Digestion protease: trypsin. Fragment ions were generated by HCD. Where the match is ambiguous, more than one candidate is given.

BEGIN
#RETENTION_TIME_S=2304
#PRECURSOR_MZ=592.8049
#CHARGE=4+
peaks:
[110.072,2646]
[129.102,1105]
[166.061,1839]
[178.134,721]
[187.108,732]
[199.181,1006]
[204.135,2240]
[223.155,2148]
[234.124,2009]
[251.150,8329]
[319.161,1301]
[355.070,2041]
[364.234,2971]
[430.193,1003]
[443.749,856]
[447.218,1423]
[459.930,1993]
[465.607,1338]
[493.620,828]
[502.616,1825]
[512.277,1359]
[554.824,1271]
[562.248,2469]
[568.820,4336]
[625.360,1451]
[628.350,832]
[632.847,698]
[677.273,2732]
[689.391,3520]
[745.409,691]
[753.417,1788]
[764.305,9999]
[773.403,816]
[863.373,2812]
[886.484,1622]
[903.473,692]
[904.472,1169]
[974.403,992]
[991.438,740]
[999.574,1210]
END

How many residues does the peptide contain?
21 residues.

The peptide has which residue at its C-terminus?
The residue is lysine (K).

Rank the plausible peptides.
1. LHILNGTHIHIQQVSDDQDGK, 0.99

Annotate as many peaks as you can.
110.07 is imm(H), 129.10 is y1-H2O, 187.11 is y2-NH3, 204.14 is y2, 223.16 is a2, 251.15 is b2, 319.16 is y3, 364.23 is b3, 430.19 is y4-NH3, 443.75 is b8^2+, 447.22 is y4, 459.93 is b12^3+, 502.62 is b13^3+, 562.25 is y5, 568.82 is b10^2+, 625.36 is b11^2+, 677.27 is y6, 689.39 is b12^2+, 753.42 is b13^2+, 764.31 is y7, 863.37 is y8, 886.48 is b8, 974.40 is y9-NH3, 991.44 is y9, 999.57 is b9

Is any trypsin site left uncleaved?
No, none.

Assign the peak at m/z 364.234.
m/z 364.234 = b3; the first 3 residues (LHI), charge 1+.